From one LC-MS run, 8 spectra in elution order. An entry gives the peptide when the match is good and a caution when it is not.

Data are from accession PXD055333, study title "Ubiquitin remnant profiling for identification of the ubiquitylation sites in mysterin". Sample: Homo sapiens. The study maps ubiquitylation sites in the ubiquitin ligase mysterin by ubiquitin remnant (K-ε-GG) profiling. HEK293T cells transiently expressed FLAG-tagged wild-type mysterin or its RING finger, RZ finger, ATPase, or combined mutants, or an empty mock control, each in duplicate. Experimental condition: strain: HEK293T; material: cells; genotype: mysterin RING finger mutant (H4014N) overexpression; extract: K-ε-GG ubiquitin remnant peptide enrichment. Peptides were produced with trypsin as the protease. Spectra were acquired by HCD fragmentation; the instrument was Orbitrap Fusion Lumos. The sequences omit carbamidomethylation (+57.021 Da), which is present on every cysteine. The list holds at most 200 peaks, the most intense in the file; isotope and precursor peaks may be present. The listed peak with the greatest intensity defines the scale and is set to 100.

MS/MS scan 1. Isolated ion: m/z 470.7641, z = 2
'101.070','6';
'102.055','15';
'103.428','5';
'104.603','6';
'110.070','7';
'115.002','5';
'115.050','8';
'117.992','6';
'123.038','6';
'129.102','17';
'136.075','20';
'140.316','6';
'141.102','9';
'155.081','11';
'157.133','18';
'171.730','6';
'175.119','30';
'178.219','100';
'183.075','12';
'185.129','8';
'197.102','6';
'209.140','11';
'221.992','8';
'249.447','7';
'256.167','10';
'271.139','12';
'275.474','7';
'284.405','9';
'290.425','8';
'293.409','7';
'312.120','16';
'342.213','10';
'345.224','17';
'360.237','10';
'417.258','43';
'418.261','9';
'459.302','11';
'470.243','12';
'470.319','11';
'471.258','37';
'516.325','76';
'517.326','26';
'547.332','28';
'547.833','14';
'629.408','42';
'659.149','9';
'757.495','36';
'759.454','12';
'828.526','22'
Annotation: immonium Q (101.070), immonium E (102.055), a2 (155.081), y1 (175.119), b2 (183.075), b3 (312.120), y2 (417.258), y2 13C (418.261), y3 (516.325), y3 13C (517.326), y4 (629.408)
Proposed peptides:
#1 [-17.0265]-QAEIVK[+114.0429]R, 99%
Mass error: -0.1 ppm | Measured neutral mass: 939.514 Da

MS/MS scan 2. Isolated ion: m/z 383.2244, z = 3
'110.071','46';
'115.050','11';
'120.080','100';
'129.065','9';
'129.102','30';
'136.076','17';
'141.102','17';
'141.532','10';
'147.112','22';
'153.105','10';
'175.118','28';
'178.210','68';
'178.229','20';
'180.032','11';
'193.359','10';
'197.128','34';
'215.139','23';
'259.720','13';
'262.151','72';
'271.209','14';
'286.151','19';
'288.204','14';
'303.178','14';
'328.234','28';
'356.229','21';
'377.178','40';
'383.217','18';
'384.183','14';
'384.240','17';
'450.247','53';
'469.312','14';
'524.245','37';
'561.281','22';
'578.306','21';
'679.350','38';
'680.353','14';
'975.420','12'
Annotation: immonium F (120.080), y1 (175.118), y2-NH3 (286.151), y2 (303.178), a2 (328.234), b2 (356.229), y3 (450.247), b3 (469.312), y4-NH3 (561.281), y4 (578.306), y5 (679.350), y5 13C (680.353)
Proposed peptides:
#1 K[+114.0429]IITQFQR, 99%
Mass error: +0.4 ppm | Measured neutral mass: 1146.651 Da

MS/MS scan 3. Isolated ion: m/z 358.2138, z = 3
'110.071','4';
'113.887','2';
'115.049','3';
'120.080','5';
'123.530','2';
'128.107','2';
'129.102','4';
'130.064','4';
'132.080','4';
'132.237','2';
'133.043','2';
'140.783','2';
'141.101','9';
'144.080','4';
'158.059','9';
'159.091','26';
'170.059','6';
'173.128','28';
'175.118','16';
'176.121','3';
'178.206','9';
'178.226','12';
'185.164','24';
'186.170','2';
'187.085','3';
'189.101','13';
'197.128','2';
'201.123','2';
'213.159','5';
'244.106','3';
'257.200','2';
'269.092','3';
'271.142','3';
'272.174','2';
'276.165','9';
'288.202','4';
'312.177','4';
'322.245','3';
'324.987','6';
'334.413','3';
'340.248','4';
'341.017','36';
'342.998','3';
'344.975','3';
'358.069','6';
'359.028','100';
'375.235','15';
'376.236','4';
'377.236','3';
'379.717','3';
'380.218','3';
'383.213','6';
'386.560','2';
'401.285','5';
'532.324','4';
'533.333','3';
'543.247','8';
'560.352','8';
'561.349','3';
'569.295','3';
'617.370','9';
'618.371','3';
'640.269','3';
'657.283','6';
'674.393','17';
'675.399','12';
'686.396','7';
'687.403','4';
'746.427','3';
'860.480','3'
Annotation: immonium W (159.091), y1 (175.118), y1 13C (176.121), a2 (185.164), a2 13C (186.170), b2 (213.159), y2 (276.165), y3 (375.235), y3 13C (376.236), y4 (617.370), y4 13C (618.371), y5 (674.393), y5 13C (675.399), y6 (860.480)
Proposed peptides:
#1 VIWGK[+114.0429]VTR, 99%
Mass error: +0.6 ppm | Measured neutral mass: 1071.620 Da

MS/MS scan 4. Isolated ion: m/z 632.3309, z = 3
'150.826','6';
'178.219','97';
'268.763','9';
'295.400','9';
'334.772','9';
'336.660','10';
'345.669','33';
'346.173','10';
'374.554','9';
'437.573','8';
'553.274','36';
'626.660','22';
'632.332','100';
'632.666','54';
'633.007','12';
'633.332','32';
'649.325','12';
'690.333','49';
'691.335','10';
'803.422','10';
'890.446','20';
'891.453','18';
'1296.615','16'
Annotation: y6-H2O++ (336.660), y6++ (345.669), y6++ 13C (346.173), y5 (553.274), parent-NH3+++ (626.660), parent+++ (632.332), parent+++ 13C (632.666), y6 (690.333), y6 13C (691.335), y7 (803.422), y8 (890.446), y8 13C (891.453)
Proposed peptides:
#1 K[+114.0429]DIKGSYVSIHSSGFR, 60%
#2 KDIK[+114.0429]GSYVSIHSSGFR, 25%
These differ only in where the modification sits.
Measured neutral mass: 1893.971 Da

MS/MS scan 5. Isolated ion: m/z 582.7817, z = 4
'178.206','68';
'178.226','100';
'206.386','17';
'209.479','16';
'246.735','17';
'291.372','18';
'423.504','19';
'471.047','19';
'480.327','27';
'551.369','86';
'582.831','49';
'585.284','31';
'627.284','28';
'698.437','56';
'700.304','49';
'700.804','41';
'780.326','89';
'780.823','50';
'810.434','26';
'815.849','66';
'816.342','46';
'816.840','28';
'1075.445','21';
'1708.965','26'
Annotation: b4 (480.327), b5 (551.369), y9++ (585.284), y5 (627.284), b6 (698.437), y11++ (700.304), y11++ 13C (700.804), y12++ (780.326), y12++ 13C (780.823), y13++ (815.849)
Proposed peptides:
#1 RPLLAFACDDKDGK[+114.0429]YDSSR, 45%
#2 RPLLAFACDDK[+114.0429]DGKYDSSR, 45%
These differ only in where the modification sits.
Measured neutral mass: 2327.098 Da

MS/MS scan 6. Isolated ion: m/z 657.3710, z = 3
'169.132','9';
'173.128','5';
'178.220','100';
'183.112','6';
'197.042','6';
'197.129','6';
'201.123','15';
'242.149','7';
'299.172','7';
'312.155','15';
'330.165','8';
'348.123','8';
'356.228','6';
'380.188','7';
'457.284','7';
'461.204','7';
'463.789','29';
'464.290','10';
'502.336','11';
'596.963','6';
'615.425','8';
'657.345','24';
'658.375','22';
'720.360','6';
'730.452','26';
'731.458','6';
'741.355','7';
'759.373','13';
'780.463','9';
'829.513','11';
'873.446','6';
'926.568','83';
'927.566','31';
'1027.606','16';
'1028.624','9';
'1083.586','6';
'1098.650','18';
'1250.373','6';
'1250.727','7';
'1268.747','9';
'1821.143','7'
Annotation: int(PV-CO) (169.132), a2 (173.128), b2-H2O (183.112), int(PV) (197.129), b2 (201.123), int(IQ) (242.149), int(IQG) (299.172), b3-H2O (312.155), b3 (330.165), int(SEM) (348.123), int(LK[+114.0429]) (356.228), b4 (461.204), y7++ (463.789), y7++ 13C (464.290), y3 (502.336), y4 (615.425), y5 (730.452), y5 13C (731.458), b7-H2O (741.355), b7 (759.373), int(PVDLK[+114.0429]L) (780.463), y6 (829.513), y7 (926.568), y7 13C (927.566), y8 (1027.606), y9 (1098.650), y11-H2O (1250.727), y11 (1268.747)
Proposed peptides:
#1 ISEMIQGLATPVDLK[+114.0429]LK, 99%
Mass error: -0.3 ppm | Measured neutral mass: 1969.091 Da

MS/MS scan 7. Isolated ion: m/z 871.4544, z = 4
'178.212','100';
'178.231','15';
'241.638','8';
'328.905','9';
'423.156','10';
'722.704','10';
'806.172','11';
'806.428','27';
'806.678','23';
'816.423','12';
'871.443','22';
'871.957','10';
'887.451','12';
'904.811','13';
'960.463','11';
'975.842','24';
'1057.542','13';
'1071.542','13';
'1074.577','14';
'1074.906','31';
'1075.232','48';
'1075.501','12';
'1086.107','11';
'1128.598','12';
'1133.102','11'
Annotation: y29++++ (806.172), y29++++ 13C (806.428), y29++++ 13C2 (806.678), y8 (816.423), y9 (887.451), y11 (1057.542), y20++ (1071.542), b29+++ (1074.577), b29+++ 13C (1074.906), b29+++ 13C2 (1075.232), y12 (1128.598)
Proposed peptides:
#1 FNPSLNVVDK[+114.0429]IHQNTPLHWAVAAGNVNAVDK, 60%
Measured neutral mass: 3481.788 Da

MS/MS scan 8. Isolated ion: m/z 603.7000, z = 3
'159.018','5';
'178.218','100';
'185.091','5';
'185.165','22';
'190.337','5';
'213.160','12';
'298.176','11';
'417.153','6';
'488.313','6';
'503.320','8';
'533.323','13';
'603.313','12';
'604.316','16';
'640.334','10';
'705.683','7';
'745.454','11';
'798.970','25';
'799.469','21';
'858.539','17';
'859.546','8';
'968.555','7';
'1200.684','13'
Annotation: a2 (185.165), b2 (213.160), int(LPS) (298.176), y5 (503.320), int(PSIVNE) (640.334), y6 (745.454), y14++ (798.970), y14++ 13C (799.469), y7 (858.539), y7 13C (859.546), y10 (1200.684)
Proposed peptides:
#1 VLPSIVNEVLK[+114.0429]SVVAK, 90%
Mass error: +0.6 ppm | Measured neutral mass: 1808.078 Da